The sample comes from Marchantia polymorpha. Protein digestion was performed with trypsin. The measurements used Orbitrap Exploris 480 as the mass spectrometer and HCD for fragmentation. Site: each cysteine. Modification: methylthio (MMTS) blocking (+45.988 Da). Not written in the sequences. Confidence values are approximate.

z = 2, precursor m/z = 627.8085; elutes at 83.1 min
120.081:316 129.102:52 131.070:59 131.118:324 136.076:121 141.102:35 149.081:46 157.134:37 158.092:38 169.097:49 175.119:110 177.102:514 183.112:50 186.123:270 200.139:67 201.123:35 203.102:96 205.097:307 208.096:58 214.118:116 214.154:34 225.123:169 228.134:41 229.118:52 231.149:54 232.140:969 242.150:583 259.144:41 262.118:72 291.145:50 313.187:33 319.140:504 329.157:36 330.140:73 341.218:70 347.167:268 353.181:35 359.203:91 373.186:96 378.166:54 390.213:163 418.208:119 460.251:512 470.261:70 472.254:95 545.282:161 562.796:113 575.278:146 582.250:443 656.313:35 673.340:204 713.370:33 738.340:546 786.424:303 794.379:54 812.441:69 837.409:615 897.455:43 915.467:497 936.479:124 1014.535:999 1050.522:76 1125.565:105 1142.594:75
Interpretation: GFNVVYDIN[Deamidated]GR
Confidence in the match: 0.99
Modified residues: deamidation on N9
Calculated monoisotopic mass: 1253.6041 Da
Intensity explained: 54%
Bond coverage: 9 of 10
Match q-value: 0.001
Protein match: NAD-dependent epimerase/dehydratase domain-containing protein (AXG93_3822s1230, A0A176WJZ0)
Protein positions: 168-178
Observed mass: 1253.602 Da
Interpreted peaks:
120.081 316 imm(F)
129.102 52 unassigned
131.070 59 unassigned
131.118 324 unassigned
136.076 121 imm(Y)
141.102 35 unassigned
149.081 46 unassigned
157.134 37 unassigned
158.092 38 y1-NH3
169.097 49 unassigned
175.119 110 y1
177.102 514 a2
183.112 50 unassigned
186.123 270 internal NV-CO
200.139 67 unassigned
201.123 35 internal DI-CO
203.102 96 unassigned
205.097 307 b2
208.096 58 unassigned
214.118 116 internal NV
214.154 34 unassigned
225.123 169 unassigned
228.134 41 unassigned
229.118 52 internal DI
231.149 54 unassigned
232.140 969 y2
242.150 583 unassigned
259.144 41 unassigned
262.118 72 internal FN
291.145 50 a3
313.187 33 internal NVV
319.140 504 b3
329.157 36 y3-H2O
330.140 73 y3-NH3
341.218 70 unassigned
347.167 268 y3
353.181 35 unassigned
359.203 91 unassigned
373.186 96 unassigned
378.166 54 internal VYD
390.213 163 a4
418.208 119 b4
460.251 512 y4
470.261 70 unassigned
472.254 95 unassigned
545.282 161 unassigned
562.796 113 unassigned
575.278 146 y5
582.250 443 unassigned
656.313 35 unassigned
673.340 204 unassigned
713.370 33 unassigned
738.340 546 y6
786.424 303 unassigned
794.379 54 unassigned
812.441 69 unassigned
837.409 615 y7
897.455 43 unassigned
915.467 497 unassigned
936.479 124 y8
1014.535 999 unassigned
1050.522 76 y9
1125.565 105 unassigned
1142.594 75 unassigned